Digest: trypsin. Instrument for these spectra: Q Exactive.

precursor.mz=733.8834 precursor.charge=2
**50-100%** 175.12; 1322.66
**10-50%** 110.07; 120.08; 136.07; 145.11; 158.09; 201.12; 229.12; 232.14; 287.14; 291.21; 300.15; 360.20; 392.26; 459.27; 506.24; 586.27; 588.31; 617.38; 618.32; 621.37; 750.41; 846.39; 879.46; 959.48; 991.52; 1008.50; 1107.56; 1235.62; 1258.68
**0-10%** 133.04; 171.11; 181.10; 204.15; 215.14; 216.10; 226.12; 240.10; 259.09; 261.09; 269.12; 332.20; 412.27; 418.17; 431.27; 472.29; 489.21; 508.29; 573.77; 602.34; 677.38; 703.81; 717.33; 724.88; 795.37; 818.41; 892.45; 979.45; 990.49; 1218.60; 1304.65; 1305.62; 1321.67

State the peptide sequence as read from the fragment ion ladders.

Precursor m/z 733.8834, charge 2+, neutral mass 1465.752 Da.

The y ladder begins at 19.018 (water plus a proton) and is read from the C-terminus:
y1 175.12: +156.10 = R
y 508.29: +333.17 = a gap that this step does not resolve
y 621.37: +113.08 = L/I
y 750.41: +129.04 = E
y 879.46: +129.05 = E
y 1008.50: +129.04 = E
y 1107.56: +99.06 = V
y 1235.62: +128.06 = Q
From the last y ion to the intact peptide (MH+): 231.14 = S with the terminal +144.10

The b series is read from the N-terminus and starts from a proton (1.007):
b1 232.14: +231.13 = S with the terminal +144.10
b2 360.20: +128.06 = Q
b3 459.27: +99.07 = V
b4 588.31: +129.04 = E
b6 846.39: +258.08 = possibly E + E
b7 959.48: +113.09 = L/I

Putting the steps together: [+144.1021]-SQVEEEL(333.17 Da)R. This is not a full sequence. L is written for L/I.

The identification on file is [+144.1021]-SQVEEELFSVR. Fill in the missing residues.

The gap of 333.17 is FSV, calculated 333.169.
Calculated mass 1465.753 Da; observed 1465.752 Da.

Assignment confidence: 0.99
Marked peaks: 120.08 [F immonium], 145.11 [whole tag], 158.09 [y1-NH3], 175.12 [y1], 201.12 [internal-VE-CO], 204.15 [a1], 229.12 [internal-VE], 232.14 [b1], 259.09 [internal-EE], 332.20 [a2], 360.20 [b2], 431.27 [a3], 459.27 [b3], 508.29 [y4], 588.31 [b4], 618.32 [y10++], 621.37 [y5], 724.88 [parent-H2O++], 750.41 [y6], 846.39 [b6], 879.46 [y7], 959.48 [b7], 990.49 [y8-H2O], 1008.50 [y8], 1107.56 [y9], 1218.60 [y10-NH3], 1235.62 [y10]